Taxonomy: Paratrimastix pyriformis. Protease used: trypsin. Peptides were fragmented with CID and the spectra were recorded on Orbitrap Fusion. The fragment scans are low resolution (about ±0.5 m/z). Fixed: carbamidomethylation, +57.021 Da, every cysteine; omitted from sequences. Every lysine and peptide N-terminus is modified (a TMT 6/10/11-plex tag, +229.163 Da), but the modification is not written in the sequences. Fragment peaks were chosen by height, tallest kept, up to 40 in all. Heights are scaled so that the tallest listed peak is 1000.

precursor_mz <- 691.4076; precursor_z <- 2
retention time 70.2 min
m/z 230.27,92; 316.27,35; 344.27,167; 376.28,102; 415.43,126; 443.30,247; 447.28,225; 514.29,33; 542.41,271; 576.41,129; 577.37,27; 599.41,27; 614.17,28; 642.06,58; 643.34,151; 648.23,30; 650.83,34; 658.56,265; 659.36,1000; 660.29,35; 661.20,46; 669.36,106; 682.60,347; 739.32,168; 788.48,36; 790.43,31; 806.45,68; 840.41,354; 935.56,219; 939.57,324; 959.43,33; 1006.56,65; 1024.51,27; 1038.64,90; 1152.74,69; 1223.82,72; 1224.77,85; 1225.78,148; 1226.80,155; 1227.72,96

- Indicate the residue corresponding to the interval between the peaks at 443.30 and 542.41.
  A residue mass of 99.07, that of valine (V), matches the observed gap of 99.11.

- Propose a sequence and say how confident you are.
  NVVTYEAK 0.99

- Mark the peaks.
  840.41 (y5), 682.60 (prec-H2O(2+)), 939.57 (y6), 542.41 (b3), 443.30 (b2), 447.28 (y2), 935.56 (b6), 739.32 (y4), 344.27 (b1), 643.34 (b4), 576.41 (y3), 415.43 (a2), 376.28 (y1), 1038.64 (y7), 806.45 (b5), 1006.56 (b7), 788.48 (b5-H2O), 316.27 (a1), 514.29 (a3), 577.37 (y3+i)

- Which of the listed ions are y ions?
  y1, y2, y3, y4, y5, y6 and y7.

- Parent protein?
  D-alanine--D-alanine ligase (PAPYR_1583, A0ABQ8URX6), residues 289 to 296.

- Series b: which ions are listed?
  b1, b2, b3, b4, b5, b6 and b7.